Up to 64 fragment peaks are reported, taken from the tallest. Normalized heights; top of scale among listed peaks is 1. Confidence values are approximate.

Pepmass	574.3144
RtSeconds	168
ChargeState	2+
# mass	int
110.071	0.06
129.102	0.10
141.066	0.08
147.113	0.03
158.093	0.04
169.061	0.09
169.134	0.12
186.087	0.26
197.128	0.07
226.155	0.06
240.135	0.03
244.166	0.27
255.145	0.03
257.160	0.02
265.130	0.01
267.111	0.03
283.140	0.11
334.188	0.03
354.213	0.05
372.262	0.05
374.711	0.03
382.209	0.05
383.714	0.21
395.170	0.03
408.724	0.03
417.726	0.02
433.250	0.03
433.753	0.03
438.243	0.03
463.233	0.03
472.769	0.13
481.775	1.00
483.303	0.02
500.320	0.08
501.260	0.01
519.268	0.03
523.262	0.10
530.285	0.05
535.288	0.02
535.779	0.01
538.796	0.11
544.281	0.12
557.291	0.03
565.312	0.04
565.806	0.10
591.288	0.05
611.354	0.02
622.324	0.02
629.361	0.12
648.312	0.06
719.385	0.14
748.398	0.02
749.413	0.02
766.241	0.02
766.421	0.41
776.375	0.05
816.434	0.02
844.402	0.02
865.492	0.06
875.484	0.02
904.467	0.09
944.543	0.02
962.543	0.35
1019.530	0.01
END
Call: ANPVHEQKPK (prob. 0.99)
Modifications: none
Precursor mass error: -0.3 ppm
Matched intensity: 90%
Backbone bonds with an ion: 9 of 9
Neutral mass: 1146.614 Da
Order not fixed by the main ion series: none
Peak annotations: y8 2+ (481.775) | y6 (766.421) | y8 (962.543) | y2 (244.166) | b2 (186.087) | y6 2+ (383.714) | internal PVHEQK (719.385) | y8-H2O 2+ (472.769) | y5 (629.361) | internal PV-CO (169.134) | b3 (283.140) | y9 2+ (538.796) | y1-H2O (129.102) | prec-NH3 2+ (565.806) | internal HEQK (523.262) | b8 (904.467) | b2-NH3 (169.061) | y4 (500.320) | internal PV (197.128) | y2-H2O (226.155) | b6 (648.312) | Imm-H (110.071) | y7 (865.492) | b7 (776.375) | b4 (382.209) | y9-NH3 2+ (530.285) | y3 (372.262) | a4 (354.213) | internal PVHEQ (591.288) | prec-H2O 2+ (565.312) | a2 (158.093) | y6-H2O 2+ (374.711) | b5 (519.268) | internal HEQ (395.170) | internal PVHE (463.233) | y7 2+ iso1 (433.753) | y7 2+ (433.250) | internal PVH (334.188) | a3 (255.145) | y1 (147.113) | internal HE (267.111) | y5-H2O (611.354) | internal QK (257.160) | b3-H2O (265.130) | b9 2+ (501.260)

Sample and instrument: Material from Scophthalmus maximus was analysed. The sample: material: liver lipid droplets; time: 48 hours post-injection; treatment: PBS injection (control). Enzymatic digestion was performed using trypsin. Fragment spectra were generated by HCD and measured on Q Exactive HF.